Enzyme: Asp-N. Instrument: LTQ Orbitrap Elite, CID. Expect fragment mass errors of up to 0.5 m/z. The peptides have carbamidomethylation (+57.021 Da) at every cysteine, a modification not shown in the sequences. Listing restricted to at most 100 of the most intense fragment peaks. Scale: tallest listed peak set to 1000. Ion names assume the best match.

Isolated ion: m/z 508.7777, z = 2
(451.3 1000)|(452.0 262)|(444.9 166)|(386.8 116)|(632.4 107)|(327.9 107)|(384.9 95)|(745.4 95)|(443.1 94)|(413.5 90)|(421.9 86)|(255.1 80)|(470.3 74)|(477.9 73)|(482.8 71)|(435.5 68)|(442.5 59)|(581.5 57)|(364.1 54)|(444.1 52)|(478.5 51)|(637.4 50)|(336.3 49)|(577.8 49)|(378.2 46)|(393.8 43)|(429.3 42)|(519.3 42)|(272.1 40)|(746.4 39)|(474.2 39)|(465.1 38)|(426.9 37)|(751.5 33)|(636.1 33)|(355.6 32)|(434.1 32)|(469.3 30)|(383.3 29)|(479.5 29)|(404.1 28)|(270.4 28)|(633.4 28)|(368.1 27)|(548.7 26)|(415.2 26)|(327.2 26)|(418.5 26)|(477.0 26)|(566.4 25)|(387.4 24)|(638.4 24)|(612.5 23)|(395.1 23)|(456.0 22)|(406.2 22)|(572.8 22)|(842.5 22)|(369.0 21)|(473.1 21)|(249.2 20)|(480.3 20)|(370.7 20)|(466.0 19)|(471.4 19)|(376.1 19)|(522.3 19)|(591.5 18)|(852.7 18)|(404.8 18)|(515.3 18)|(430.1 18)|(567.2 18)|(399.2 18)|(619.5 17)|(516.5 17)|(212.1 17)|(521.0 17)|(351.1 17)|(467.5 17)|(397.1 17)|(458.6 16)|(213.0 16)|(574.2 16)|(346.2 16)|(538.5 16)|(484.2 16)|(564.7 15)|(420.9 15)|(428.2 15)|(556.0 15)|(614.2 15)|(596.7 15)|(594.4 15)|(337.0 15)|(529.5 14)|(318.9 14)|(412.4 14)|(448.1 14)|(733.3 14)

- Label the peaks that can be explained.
  249.2 = y2 | 519.3 = y4 | 632.4 = y5 | 745.4 = y6 | 451.3 = y7++ | 272.1 = b2 | 327.9 = b5++ | 255.1 = b2-NH3 | 368.1 = b3-NH3 | 637.4 = b5-NH3 | 751.5 = b6-NH3 | 384.9 = b6++ or b3 | 633.4 = y5 isotope | 638.4 = b5-NH3 isotope | 746.4 = y6 isotope

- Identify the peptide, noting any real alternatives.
  DRILRNTE, 0.99

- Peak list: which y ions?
  y2, y4, y5, y6 and y7.